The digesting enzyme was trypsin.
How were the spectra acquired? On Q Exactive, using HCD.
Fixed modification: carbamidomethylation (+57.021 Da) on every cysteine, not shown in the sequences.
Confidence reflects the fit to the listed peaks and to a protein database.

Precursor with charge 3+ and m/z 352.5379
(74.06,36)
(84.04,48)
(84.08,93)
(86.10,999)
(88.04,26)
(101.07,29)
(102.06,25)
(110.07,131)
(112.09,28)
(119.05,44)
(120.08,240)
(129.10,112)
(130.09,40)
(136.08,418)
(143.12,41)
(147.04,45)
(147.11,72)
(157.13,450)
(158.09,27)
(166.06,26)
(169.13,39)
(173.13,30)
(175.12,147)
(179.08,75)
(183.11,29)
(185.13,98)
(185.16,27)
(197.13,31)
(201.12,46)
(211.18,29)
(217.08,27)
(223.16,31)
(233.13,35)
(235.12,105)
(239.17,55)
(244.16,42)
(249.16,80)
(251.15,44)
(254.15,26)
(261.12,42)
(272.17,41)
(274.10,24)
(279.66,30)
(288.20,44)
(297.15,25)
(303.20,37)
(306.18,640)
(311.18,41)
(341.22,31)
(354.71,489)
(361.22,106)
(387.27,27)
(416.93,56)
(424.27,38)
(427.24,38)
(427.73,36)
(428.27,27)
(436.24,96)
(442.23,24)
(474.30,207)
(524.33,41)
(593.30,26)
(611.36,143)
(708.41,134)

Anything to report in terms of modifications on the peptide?
Nope.

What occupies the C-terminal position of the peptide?
R, that is, arginine.

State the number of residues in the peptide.
Length: 9 residues.

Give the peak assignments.
175.12  y1
361.22  y3
474.30  y4
611.36  y5
306.18  y5^2+
708.41  y6
354.71  y6^2+
436.24  y7^2+
185.13  b2
158.09  y1-NH3
427.73  y7-NH3^2+
427.24  b4-H2O
157.13  a2
173.13  internal LS-CO
183.11  internal LS-H2O
201.12  internal LS
223.16  internal HL-CO
233.13  internal YP-CO
235.12  internal PH
251.15  internal HL
261.12  internal YP
86.10  imm. L/I
110.07  imm. H
112.09  imm. R-NH3
136.08  imm. Y

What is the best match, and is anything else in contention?
1. ALYPHLSVR [0.99]

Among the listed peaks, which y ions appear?
y1, y3, y4, y5, y6 and y7.